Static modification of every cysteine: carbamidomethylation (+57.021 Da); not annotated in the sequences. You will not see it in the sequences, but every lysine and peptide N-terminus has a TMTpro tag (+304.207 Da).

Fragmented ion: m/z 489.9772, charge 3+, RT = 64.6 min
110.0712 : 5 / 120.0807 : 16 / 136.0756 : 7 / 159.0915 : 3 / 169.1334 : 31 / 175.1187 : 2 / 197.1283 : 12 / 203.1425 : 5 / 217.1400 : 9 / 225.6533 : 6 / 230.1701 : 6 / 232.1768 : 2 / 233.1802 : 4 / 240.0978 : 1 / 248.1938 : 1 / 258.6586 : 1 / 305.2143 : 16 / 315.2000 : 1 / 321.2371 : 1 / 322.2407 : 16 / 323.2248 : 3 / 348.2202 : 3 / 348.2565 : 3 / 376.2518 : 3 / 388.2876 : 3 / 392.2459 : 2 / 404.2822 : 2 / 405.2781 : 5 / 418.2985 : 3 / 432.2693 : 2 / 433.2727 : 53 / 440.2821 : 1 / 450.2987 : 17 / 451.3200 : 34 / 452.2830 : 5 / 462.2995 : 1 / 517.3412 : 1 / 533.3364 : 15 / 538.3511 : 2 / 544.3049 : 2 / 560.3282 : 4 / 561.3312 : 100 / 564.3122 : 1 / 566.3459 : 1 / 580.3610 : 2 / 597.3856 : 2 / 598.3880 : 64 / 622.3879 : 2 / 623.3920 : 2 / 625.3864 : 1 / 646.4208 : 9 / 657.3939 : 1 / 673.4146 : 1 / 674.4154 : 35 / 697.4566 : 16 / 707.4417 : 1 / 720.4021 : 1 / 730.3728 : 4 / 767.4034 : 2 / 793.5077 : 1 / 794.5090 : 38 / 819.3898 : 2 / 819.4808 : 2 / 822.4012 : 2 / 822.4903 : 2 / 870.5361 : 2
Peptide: QQLPVFK
Confidence in the match: 0.99
Chemical formula: C57[13C]14H116N12[15N]4O16
Monoisotopic mass: 1466.9106 Da
Backbone bonds with an ion: 6 of 6
Taxon: Rattus norvegicus
Order not fixed by the main ion series: none
Peak annotations: [(120.0807, "imm F"), (169.1334, "internal PV-CO"), (197.1283, "internal PV"), (305.2143, "cleaved tag"), (405.2781, "a1"), (433.2727, "b1"), (451.3200, "y1"), (533.3364, "a2"), (544.3049, "b2-NH3"), (561.3312, "b2"), (598.3880, "y2"), (646.4208, "a3"), (657.3939, "b3-NH3"), (674.4154, "b3"), (697.4566, "y3"), (794.5090, "y4"), (870.5361, "b5")]

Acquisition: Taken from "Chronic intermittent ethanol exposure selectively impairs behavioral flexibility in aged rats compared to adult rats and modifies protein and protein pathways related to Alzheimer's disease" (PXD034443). Taxonomy: Rattus norvegicus. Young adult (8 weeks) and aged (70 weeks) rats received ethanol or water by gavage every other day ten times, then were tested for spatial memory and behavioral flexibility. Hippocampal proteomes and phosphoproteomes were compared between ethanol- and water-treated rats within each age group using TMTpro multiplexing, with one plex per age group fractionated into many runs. Cleavage enzyme: trypsin. The data come from Q Exactive HF.